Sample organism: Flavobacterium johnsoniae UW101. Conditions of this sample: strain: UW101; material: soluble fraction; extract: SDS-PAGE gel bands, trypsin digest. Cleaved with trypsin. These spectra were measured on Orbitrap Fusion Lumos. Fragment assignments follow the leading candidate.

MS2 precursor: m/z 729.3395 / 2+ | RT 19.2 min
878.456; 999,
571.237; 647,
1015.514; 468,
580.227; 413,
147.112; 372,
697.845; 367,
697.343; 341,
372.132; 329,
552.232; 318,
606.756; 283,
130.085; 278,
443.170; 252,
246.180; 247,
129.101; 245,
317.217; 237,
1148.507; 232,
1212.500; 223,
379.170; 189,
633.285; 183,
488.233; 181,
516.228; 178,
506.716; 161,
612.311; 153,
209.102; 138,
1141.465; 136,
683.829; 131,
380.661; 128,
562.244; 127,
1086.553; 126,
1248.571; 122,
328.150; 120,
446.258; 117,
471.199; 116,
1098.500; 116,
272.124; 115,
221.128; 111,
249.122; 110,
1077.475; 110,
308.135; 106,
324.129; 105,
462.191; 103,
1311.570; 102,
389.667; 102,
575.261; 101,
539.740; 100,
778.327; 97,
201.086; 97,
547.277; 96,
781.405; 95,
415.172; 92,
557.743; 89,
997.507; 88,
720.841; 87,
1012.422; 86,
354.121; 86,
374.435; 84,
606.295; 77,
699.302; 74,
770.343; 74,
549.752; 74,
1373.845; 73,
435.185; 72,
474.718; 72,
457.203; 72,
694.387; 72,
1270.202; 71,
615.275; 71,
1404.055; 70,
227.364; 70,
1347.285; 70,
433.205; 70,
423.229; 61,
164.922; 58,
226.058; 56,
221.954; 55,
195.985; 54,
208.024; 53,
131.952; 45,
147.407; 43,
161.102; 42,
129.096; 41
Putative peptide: none found
Neutral mass: 1456.664 Da